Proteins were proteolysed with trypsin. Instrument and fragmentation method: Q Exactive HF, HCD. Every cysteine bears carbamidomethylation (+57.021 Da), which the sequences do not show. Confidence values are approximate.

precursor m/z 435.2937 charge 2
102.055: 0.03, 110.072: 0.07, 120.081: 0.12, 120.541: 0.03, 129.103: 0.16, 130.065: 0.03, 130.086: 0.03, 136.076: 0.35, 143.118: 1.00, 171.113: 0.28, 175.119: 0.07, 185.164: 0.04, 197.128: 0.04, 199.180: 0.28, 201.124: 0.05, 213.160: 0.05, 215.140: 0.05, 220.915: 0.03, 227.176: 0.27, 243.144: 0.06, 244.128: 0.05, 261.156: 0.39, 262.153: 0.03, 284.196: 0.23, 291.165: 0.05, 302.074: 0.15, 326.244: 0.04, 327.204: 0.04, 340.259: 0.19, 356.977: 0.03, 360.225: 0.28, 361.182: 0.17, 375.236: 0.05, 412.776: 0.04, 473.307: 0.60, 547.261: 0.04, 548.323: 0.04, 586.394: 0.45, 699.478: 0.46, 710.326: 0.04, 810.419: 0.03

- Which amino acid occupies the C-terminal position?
  That is lysine (K).

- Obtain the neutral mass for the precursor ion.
  (m/z − 1.00728) × 2 = 868.573 Da.

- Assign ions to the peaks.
  143.118  a2
473.307  y4
699.478  y6
586.394  y5
261.156  y2
199.180  II-CO internal
171.113  b2
360.225  y3
227.176  II internal
284.196  b3
340.259  III internal
129.103  y1-H2O
243.144  y2-H2O
213.160  LV internal
244.128  y2-NH3
185.164  LV-CO internal
327.204  LVN internal
326.244  ILV internal
130.086  y1-NH3

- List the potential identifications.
  GIIILVNK
Confidence in the match: 98%